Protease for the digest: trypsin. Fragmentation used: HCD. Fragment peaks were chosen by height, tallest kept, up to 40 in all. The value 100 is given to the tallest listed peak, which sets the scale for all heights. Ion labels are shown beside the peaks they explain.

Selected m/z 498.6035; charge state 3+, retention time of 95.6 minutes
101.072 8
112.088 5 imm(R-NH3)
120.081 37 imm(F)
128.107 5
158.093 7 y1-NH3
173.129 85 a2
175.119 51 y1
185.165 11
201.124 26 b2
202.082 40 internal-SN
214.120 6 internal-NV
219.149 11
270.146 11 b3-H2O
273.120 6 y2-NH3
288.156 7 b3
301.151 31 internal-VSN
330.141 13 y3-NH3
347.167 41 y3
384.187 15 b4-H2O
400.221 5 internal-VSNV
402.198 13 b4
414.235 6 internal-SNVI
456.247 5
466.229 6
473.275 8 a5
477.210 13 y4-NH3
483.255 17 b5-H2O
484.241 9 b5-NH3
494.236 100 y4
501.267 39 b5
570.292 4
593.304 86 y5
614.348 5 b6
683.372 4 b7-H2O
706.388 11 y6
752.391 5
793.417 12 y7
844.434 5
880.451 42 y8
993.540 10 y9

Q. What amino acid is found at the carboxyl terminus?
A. It is arginine (R).

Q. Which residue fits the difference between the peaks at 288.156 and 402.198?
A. Subtraction gives 114.042, which matches the residue mass of asparagine (N) (114.043).

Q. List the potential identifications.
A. TVSNVISSIVFGDR
Match confidence: 99%

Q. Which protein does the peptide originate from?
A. Cytochrome P450 2A13 (CYP2A13, Q16696), residues 177 to 190; it is shared, with other genes numbering 2.

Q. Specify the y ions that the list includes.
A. y1, y3, y4, y5, y6, y7, y8 and y9.

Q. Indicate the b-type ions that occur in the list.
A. b2, b3, b4, b5 and b6.

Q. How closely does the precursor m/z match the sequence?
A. The expected m/z is 498.6035, making the error +0.1 ppm.